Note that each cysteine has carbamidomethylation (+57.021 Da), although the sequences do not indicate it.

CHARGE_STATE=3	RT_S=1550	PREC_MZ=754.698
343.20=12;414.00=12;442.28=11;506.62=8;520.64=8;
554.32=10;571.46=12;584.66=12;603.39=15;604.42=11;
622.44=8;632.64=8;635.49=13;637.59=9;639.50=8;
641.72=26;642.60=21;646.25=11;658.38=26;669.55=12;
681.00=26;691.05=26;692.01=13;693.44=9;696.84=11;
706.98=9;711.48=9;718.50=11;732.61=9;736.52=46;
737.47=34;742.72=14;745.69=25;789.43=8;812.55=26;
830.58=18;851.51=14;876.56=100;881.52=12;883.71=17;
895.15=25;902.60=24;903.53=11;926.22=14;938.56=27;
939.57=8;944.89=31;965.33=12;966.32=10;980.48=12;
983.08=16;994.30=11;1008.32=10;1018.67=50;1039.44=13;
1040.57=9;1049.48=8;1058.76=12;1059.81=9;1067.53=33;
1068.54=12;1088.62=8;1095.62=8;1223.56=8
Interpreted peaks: b17++ = 944.89 | b12++ = 641.72 | y11++ = 681.00 | b16++ = 895.15 | b9+ = 902.60 | b15++ = 830.58 | y5+ = 603.39 | b10+ = 1039.44 | y8+ = 980.48 | b11++ = 584.66 | b19++ = 1058.76 | y7+ = 881.52 | b18++ = 994.30 | b9+ M+1 = 903.53 | y6+ = 718.50 | y18++ = 1008.32 | b10+ M+1 = 1040.57 | y10+ = 1223.56 | y9+ = 1095.62 | b10++ = 520.64 | b12-H2O++ = 632.64 | b8+ = 789.43
Call: CSAGSRAVIHQDVYDEVVEK (prob. 99%)
Modifications: only the fixed ones
Chemical formula: C95H152N28O34S
Calculated mass: 2261.0746 Da
Explained intensity: 30%
Protein's organism: Bacillus subtilis
Residues whose order the peaks leave open: C1-S2, A3-V8

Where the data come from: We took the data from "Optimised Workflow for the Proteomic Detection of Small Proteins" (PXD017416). Organism: Bacillus subtilis subsp. subtilis str. 168. Cells sonicated; optional small-protein enrichment on 8.5 nm pore styrene-divinylbenzene resin; TCEP/iodoacetamide; digestion with trypsin, Lys-C or Arg-C (RapiGest in main experiment); C18 tips; nanoLC C18 20 cm; top20 CID on Orbitrap Elite or top10 HCD on Q Exactive. Conditions of this sample: strain: 168 trp+; material: cells (intracellular proteins); extract: Lys-C digest; method: LTQ Orbitrap Elite, CID. The digestion used trypsin. Fragmentation by CID. Fragment tolerance: 0.5 m/z.